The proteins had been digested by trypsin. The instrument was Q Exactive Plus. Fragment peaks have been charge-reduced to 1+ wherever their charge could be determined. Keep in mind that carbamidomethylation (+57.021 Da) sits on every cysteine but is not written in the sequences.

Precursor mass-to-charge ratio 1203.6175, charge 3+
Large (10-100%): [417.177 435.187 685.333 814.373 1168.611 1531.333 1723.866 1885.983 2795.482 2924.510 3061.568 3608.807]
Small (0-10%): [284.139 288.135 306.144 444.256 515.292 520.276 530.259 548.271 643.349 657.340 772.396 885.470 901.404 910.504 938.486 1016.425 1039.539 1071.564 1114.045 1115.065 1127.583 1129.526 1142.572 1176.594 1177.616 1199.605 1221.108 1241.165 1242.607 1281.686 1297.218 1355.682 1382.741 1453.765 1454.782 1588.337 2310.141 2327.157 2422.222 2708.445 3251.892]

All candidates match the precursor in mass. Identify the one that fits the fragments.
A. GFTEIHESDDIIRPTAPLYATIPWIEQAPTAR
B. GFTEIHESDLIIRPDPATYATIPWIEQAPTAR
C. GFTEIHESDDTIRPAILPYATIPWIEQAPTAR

Selected: B, GFTEIHESDLIIRPDPATYATIPWIEQAPTAR.

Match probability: 99%
Peak labels:
284.139 → internal PW
288.135 → b3-H2O
306.144 → b3
417.177 → b4-H2O
435.187 → b4
444.256 → y4
515.292 → y5
520.276 → a5
530.259 → b5-H2O
548.271 → b5
643.349 → y6
685.333 → b6
772.396 → y7
814.373 → b7
885.470 → y8
901.404 → b8
1016.425 → b9
1071.564 → y9
1114.045 → b20²⁺
1127.583 → y20²⁺
1129.526 → b10
1168.611 → y10
1221.108 → b22²⁺
1242.607 → b11
1281.686 → y11
1297.218 → y23²⁺
1355.682 → b12
1382.741 → y12
1453.765 → y13
1723.866 → b15
1885.983 → y17
2310.141 → b21-H2O
2708.445 → y24
2795.482 → y25
2924.510 → y26
3061.568 → y27